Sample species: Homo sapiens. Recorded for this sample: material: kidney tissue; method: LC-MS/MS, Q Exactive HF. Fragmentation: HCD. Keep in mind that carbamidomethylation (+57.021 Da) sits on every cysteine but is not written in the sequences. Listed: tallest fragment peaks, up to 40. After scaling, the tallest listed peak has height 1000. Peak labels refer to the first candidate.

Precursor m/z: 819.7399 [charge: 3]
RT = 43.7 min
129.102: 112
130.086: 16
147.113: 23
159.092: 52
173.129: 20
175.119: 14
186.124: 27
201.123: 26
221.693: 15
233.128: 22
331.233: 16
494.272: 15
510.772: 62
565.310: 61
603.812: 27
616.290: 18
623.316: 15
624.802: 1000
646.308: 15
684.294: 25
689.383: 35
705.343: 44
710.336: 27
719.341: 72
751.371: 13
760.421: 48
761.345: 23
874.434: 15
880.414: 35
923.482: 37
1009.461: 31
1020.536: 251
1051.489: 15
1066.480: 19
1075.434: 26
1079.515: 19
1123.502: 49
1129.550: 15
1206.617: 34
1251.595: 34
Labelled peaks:
y1 147.113
y3 331.233
y7 689.383
y8 760.421
y9 923.482
y10 1020.536
y10^2+ 510.772
y11 1206.617
y11^2+ 603.812
y20^2+ 1079.515
b2 201.123
b5 494.272
b6 623.316
b7 751.371
b8 880.414
b9 1009.461
b10 1066.480
b11 1123.502
b12 1251.595
b13^2+ 719.341
y1-H2O 129.102
y1-NH3 130.086
b13-H2O^2+ 710.336
a2 173.129
internal-GK 186.124
imm W 159.092
Candidates:
* VTVGHEQEEGGKWPYAGTAEAIK	99%
Modifications: none | Formula: C109H165N29O36 | Intensity explained: 46% | Protein: Glutamine amidotransferase-like class 1 domain-containing protein 3, mitochondrial (GATD3, P0DPI2) | Measured neutral mass: 2456.198 Da | Residues the ladder does not order: V1-T2, G4-H5, G17-E20, A21-I22